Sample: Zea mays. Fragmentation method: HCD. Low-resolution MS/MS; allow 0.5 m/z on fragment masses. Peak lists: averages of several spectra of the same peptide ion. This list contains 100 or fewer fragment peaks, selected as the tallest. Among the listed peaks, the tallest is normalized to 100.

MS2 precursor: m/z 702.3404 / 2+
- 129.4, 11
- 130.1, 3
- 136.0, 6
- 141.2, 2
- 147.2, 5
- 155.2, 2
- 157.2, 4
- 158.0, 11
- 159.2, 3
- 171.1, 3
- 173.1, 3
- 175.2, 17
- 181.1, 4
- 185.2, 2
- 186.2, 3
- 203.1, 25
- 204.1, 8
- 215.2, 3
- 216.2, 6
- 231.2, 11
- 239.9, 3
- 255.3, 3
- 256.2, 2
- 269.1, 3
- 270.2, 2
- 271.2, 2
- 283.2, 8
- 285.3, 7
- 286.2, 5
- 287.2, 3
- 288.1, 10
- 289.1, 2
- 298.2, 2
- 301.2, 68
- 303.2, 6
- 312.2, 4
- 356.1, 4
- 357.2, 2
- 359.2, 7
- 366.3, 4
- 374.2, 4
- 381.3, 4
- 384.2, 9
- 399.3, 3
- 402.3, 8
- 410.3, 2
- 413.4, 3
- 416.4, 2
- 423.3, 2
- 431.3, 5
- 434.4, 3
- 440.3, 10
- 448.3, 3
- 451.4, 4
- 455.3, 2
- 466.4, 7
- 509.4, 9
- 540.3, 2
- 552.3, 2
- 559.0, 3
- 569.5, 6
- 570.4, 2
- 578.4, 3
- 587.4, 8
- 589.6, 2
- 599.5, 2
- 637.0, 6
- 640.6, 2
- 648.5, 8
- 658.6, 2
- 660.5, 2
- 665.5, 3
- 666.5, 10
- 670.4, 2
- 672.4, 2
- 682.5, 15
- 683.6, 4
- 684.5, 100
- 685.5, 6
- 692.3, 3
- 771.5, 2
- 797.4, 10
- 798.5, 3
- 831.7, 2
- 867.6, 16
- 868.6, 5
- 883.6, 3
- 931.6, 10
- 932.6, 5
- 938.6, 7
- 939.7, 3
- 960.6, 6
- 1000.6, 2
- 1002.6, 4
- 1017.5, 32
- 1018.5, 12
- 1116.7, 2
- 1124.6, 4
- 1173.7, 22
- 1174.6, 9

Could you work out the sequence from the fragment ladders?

Precursor m/z 702.3404, charge 2+, neutral mass 1402.666 Da.

y series, read from the C-terminus, beginning at water plus a proton (19.018):
y1 175.2: +156.2 = R
y2 303.2: +128.0 = K/Q
y3 440.3: +137.1 = H
y4 569.5: +129.2 = E
y5 682.5: +113.0 = L/I
y6 797.4: +114.9 = D
y7 960.6: +163.2 = Y
y8 1017.5: +56.9 = G
y9 1116.7: +99.2 = V
y10 1173.7: +57.0 = G
From the last y ion to the intact peptide (MH+): 230.0 = possibly D + D, or E + T, or M + V

b series from the N-terminal end, starting value H+ (1.007):
b2 231.2: +230.2 = possibly D + D, or E + T, or M + V
b3 288.1: +56.9 = G

From these steps alone: <gap 230.2>GVGYDLEH(K/Q)R. L = Leu or Ile.

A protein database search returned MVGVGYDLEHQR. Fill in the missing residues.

- MV: calculated 230.109, observed 230.2
The peptide's calculated mass is 1402.666 Da.

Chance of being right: 99%
Fragment annotation: 157.2 = y1-H2O+, 175.2 = y1+, 203.1 = a2+, 231.2 = b2+, 285.3 = y2-H2O+, 288.1 = b3+, 303.2 = y2+, 359.2 = a4+, 416.4 = a5+, 423.3 = y3-NH3+, 440.3 = y3+, 509.4 = y8++, 552.3 = y4-NH3+, 569.5 = y4+, 570.4 = y4+ isotope, 587.4 = y10++, 682.5 = y5+, 683.6 = y5+ isotope, 797.4 = y6+, 798.5 = y6+ isotope, 960.6 = y7+, 1017.5 = y8+, 1018.5 = y8+ isotope, 1116.7 = y9+, 1173.7 = y10+, 1174.6 = y10+ isotope